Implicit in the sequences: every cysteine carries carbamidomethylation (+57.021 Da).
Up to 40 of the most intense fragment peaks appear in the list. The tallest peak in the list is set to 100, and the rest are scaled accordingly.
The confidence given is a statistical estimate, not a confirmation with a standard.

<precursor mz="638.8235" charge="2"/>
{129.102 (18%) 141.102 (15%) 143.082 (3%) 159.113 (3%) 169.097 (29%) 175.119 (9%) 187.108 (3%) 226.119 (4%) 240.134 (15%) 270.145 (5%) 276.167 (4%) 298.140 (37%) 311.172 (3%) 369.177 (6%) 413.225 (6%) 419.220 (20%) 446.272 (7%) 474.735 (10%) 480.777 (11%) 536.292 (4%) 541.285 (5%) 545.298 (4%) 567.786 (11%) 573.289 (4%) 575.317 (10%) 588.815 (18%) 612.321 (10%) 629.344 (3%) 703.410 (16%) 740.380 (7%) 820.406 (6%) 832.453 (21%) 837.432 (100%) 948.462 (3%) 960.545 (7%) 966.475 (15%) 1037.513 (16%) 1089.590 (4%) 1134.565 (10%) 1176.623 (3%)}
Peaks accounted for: y(1) +R 175.119; y(2) +T 276.167; y(3) +H 413.225; y(4) +Q 541.285; y(5) +A 612.321; y(6) +Q 740.380; y(7) +P 837.432; y(7)++ 419.220; y(8) +E 966.475; y(9) +A 1037.513; y(10) +P 1134.565; y(10)++ 567.786; b(2) +AA 143.082; b(3) +P 240.134; b(4) +A 311.172; y(7)-NH3 820.406; y(8)-H2O 948.462; y(8)-H2O++ 474.735; int(AP-CO) 141.102; int(AP) 169.097; int(PQ) 226.119; int(PAE) 298.140; int(APAE) 369.177
Peptide call: AAPAEPQAQHTR (confidence 0.99)
Molecular formula: C53H85N19O18
Calculated mass: 1275.6320 Da
Mass error: +0.4 ppm
Explained intensity: 71%
Protein's organism: Homo sapiens
Measured neutral mass: 1275.632 Da
Stretches of unproven order: none

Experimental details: The origin of the sample is Homo sapiens. Sample conditions: clinical group: histologically normal; time: fetal; material: gut; extract: basic reversed-phase peptide fractionation; method: basic reversed-phase fractionation, LTQ Orbitrap Elite; fraction: 05. Fragmentation: HCD.